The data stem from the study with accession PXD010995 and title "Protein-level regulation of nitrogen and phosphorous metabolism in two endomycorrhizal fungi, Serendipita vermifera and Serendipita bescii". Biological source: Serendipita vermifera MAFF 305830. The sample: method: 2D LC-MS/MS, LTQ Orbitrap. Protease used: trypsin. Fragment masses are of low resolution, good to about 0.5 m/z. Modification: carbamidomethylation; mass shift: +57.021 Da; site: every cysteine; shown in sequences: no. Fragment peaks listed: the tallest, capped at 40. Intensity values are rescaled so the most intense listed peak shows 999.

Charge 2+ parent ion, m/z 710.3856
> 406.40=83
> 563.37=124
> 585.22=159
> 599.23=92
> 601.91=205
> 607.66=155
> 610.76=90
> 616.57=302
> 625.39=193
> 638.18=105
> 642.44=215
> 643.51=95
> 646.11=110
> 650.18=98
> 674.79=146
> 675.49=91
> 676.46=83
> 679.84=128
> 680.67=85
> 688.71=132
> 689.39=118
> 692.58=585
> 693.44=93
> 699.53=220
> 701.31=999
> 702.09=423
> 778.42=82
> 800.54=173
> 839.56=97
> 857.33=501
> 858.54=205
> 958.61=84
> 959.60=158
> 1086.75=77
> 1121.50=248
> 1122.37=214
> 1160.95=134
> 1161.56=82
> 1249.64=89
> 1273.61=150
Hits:
1) AVQYTGTGGPEVIK, 0.99
Calculated monoisotopic mass: 1418.7405 Da; Precursor mass error: +11.3 ppm; Bond coverage: 9 of 13; Protein: Probable quinone oxidoreductase (M408DRAFT_63487, A0A0C3B6D6); Position in protein: 14-27; Taxon: Serendipita vermifera; Order not shown by the fragments: A1-V2, P10-I13
Peak labels:
> 406.40=83 [?]
> 563.37=124 [b5]
> 585.22=159 [y5]
> 599.23=92 [?]
> 601.91=205 [?]
> 607.66=155 [?]
> 610.76=90 [?]
> 616.57=302 [y12-H2O 2+]
> 625.39=193 [y6-NH3 or y12 2+]
> 638.18=105 [?]
> 642.44=215 [y6]
> 643.51=95 [y6 iso1]
> 646.11=110 [?]
> 650.18=98 [?]
> 674.79=146 [?]
> 675.49=91 [?]
> 676.46=83 [?]
> 679.84=128 [?]
> 680.67=85 [?]
> 688.71=132 [?]
> 689.39=118 [?]
> 692.58=585 [?]
> 693.44=93 [?]
> 699.53=220 [y7]
> 701.31=999 [parent-H2O 2+]
> 702.09=423 [?]
> 778.42=82 [b8]
> 800.54=173 [y8]
> 839.56=97 [y9-H2O]
> 857.33=501 [y9]
> 858.54=205 [?]
> 958.61=84 [y10]
> 959.60=158 [?]
> 1086.75=77 [?]
> 1121.50=248 [y11]
> 1122.37=214 [y11 iso1]
> 1160.95=134 [?]
> 1161.56=82 [?]
> 1249.64=89 [y12]
> 1273.61=150 [b13]